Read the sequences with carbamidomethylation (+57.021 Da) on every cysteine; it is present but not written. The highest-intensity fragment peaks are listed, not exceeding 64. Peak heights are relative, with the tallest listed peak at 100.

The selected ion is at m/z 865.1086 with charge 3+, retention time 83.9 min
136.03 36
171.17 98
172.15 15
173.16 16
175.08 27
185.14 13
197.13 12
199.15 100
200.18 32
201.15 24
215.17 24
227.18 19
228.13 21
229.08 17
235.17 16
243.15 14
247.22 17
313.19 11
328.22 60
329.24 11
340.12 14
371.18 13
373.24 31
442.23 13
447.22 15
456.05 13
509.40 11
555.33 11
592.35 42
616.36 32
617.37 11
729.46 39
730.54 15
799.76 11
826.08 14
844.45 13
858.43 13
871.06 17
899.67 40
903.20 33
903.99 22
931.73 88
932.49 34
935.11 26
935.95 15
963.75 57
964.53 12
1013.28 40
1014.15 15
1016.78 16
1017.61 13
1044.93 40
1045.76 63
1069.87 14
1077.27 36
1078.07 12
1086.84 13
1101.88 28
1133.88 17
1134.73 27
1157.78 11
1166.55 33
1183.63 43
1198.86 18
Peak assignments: y1 +R = 175.08 | y3 +VV = 373.24 | y6 +GAD = 616.36 | y7 +L = 729.46 | y8 +D = 844.45 | y18 2+ = 935.11 | y19 2+ +G = 963.75 | y22 2+ +GGI = 1077.27 | y23 2+ +L = 1133.88 | b2 +VV = 199.15 | b3 +E = 328.22 | b6 +LGG = 555.33 | a2 = 171.17 | y6 isotope = 617.37 | y7 isotope = 730.54
Peptide matches:
1. VVELGGIGPGPHAAM[+15.9949]M[+15.9949]LSDLGADVVR (confident, 99%)
Modifications: oxidation on M15 and oxidation on M16
Theoretical neutral mass: 2592.3040 Da
Share of listed intensity explained: 34%
Bonds covered: 11 of 25
Source protein: Alpha-methylacyl-CoA racemase (far, I7G8P8)
Location: 12-37
Organism: Mycolicibacterium smegmatis

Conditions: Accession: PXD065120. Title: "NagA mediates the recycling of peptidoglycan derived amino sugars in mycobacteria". The sample is from Mycolicibacterium smegmatis. Recorded for this sample: material: whole cells; medium: Middlebrook 7H9; time: mid-exponential phase (OD600 0.8); genotype: nagA deletion mutant. Proteolysis: trypsin. The mass spectrometer was Orbitrap Fusion. Fragment tolerance: 0.5 m/z.